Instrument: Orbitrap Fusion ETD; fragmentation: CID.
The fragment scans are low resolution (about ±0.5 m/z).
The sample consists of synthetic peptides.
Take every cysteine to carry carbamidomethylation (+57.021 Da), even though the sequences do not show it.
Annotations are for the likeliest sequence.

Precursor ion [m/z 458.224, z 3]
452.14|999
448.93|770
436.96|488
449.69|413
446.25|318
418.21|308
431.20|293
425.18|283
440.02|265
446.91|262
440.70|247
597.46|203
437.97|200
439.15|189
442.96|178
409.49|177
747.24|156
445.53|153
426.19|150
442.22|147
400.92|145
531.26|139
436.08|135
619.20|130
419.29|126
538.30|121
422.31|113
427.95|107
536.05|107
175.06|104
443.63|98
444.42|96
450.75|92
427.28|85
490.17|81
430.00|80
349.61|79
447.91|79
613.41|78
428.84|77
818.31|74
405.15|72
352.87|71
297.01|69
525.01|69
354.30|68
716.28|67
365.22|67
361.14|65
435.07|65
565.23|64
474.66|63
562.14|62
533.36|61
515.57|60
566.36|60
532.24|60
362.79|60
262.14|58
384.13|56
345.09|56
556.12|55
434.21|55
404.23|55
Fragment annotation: y1 at 175.06; y3 at 425.18; y4 at 538.30; y9++ at 597.46; b5++ at 354.30; b6++ at 418.21; b7++ at 474.66; b8++ at 531.26; a3 at 436.08; b3-H2O or y7-H2O++ at 446.25; parent-H2O+++ at 452.14
Ranking:
#1 (ac)-HM(ox)HENQIIHR | low, 50%